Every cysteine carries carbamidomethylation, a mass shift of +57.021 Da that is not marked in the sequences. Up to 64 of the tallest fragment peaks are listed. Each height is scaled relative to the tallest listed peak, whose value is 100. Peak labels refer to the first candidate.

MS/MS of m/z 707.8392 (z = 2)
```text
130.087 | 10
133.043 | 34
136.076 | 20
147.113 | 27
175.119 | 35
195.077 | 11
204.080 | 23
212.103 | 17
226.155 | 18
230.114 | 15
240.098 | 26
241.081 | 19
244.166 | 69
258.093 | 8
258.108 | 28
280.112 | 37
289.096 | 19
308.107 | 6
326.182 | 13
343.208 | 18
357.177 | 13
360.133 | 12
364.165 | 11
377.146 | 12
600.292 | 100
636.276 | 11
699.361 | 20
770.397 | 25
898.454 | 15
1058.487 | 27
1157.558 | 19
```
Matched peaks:
- 175.12: y1
- 343.21: y3
- 600.29: y5
- 699.36: y6
- 770.40: y7
- 898.45: y8
- 1058.49: y9
- 1157.56: y10
- 258.11: b2
- 357.18: b3
- 326.18: y3-NH3
- 240.10: b2-H2O
- 241.08: b2-NH3
- 230.11: a2
- 258.09: int PC
- 289.10: int CQ
- 360.13: int CQA
- 133.04: immonium C(cam)
Candidate sequences:
1. QEVCQAVPCPAR	90%
PTMs: only the fixed ones
Molecular formula: C57H95N19O19S2
Monoisotopic mass: 1413.6493 Da
Bonds covered: 8 of 11
From protein: ADAM metallopeptidase with thrombospondin type 1 motif 13 (ADAMTS13, A0A9L0SAN3)
Protein positions: 1076-1087
Species: Equus caballus
Observed mass: 1413.664 Da
Order not fixed by the main ion series: Q1-E2, P8-C9, P10-A11

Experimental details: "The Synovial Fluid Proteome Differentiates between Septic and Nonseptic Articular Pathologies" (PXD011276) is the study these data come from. Derived from Equus caballus. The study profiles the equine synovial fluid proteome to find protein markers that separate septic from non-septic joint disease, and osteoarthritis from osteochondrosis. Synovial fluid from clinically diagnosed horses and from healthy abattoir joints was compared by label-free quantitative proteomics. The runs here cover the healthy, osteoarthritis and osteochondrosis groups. The sample: material: synovial fluid; health: osteochondrosis; extract: ProteoMiner low-abundance protein enrichment, on-bead tryptic digest. Digest: trypsin. The measurements were made on Q Exactive.